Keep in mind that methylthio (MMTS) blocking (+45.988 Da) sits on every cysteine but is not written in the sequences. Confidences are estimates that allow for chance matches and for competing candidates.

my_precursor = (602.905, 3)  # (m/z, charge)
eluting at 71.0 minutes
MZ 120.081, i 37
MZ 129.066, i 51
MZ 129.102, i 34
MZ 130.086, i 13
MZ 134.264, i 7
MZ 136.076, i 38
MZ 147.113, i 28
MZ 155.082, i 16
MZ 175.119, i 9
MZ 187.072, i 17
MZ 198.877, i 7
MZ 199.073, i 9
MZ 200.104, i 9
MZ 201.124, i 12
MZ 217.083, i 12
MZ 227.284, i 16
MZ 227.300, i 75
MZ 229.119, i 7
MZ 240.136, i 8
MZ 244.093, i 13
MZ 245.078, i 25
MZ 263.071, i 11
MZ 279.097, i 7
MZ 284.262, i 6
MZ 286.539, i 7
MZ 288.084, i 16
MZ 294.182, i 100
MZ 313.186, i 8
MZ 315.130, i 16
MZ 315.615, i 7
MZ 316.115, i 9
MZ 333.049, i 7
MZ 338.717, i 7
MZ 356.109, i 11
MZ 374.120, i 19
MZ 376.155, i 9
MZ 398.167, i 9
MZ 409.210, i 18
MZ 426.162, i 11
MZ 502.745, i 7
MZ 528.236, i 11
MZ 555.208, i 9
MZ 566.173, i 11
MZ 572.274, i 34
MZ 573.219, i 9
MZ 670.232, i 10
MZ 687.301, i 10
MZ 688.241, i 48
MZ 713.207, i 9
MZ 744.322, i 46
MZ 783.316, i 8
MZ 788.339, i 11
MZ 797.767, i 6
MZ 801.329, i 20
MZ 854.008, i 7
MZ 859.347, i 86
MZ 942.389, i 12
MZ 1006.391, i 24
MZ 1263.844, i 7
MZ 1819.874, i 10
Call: AGADEEDLM[Oxidation]DGDYDFK
Confidence: very strong, 99%
Modifications: oxidation on M9; Matched intensity: 75%; Cleavages seen: 13 of 15; Precursor neutral mass: 1805.693 Da; Stretches of unproven order: A1-G2
Interpreted peaks:
m/z 147.113: y1 +K
m/z 294.182: y2 +F
m/z 409.210: y3 +D
m/z 572.274: y4 +Y
m/z 687.301: y5 +D
m/z 744.322: y6 +G
m/z 859.347: y7 +D
m/z 1006.391: y8 +M[Oxidation]
m/z 129.066: b2 +AG
m/z 200.104: b3 +A
m/z 315.130: b4 +D
m/z 573.219: b6 +EE
m/z 688.241: b7 +D
m/z 801.329: b8 +L
m/z 129.102: y1-H2O
m/z 130.086: y1-NH3
m/z 942.389: y8-CH4SO
m/z 426.162: b5-H2O
m/z 555.208: b6-H2O
m/z 670.232: b7-H2O
m/z 783.316: b8-H2O
m/z 187.072: internal-AD
m/z 201.124: internal-DL-CO
m/z 217.083: internal-DE-CO
m/z 229.119: internal-DL
m/z 244.093: internal-GAD
m/z 245.078: internal-DE
m/z 263.071: internal-M[Oxidation]D
m/z 279.097: internal-DY
m/z 288.084: internal-DGD
m/z 316.115: internal-ADE
m/z 356.109: internal-DEE-H2O
m/z 374.120: internal-DEE
m/z 376.155: internal-DLM[Oxidation]
m/z 120.081: F immonium
m/z 136.076: Y immonium

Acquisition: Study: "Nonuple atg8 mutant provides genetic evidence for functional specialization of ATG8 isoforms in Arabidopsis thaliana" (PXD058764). Material from Arabidopsis thaliana was analysed. Proteins were cut into peptides with trypsin. The instrument was Orbitrap Exploris 480, and the fragmentation method was HCD.